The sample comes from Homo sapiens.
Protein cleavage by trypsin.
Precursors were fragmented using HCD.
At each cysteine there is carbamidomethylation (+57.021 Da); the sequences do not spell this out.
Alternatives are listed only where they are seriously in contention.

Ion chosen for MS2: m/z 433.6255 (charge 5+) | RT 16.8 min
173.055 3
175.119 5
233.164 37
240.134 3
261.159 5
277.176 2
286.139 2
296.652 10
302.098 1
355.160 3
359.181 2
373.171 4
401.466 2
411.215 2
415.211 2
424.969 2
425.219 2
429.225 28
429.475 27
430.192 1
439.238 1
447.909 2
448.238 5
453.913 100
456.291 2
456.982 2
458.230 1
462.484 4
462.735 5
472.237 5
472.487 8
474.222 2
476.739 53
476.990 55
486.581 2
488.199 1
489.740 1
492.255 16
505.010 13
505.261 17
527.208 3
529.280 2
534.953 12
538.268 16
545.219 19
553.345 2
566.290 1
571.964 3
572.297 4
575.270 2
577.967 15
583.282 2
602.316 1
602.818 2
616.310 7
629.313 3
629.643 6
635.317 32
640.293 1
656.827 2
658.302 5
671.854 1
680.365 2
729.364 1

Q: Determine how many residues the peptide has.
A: It has 18 residues.

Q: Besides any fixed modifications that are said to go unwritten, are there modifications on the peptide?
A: Modifications to report: none.

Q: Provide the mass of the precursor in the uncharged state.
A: M = (m/z − 1.00728) × 5 = 2163.091 Da.

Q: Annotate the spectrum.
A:
y1 +R: 175.119
y4++ +TCR: 296.652
y8++: 489.740
y9++ +P: 538.268
y9+++: 359.181
y10+++ +R: 411.215
y11++ +K: 680.365
y11+++: 453.913
y12+++ +D: 492.255
y13+++ +K: 534.953
y14+++ +E: 577.967
y16+++ +GD: 635.317
b2 +FI: 261.159
y3-NH3: 474.222
y4-NH3: 575.270
y11-NH3++: 671.854
y12-NH3++: 729.364
b8-H2O++: 458.230
a2: 233.164
int(GD): 173.055
int(IGD): 286.139
int(GDE): 302.098
int(DEK-H2O): 355.160
int(DEK): 373.171
int(GDEK): 430.192
int(DEKD): 488.199

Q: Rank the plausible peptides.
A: FIGDEKDKRPGSLETCRR (0.99)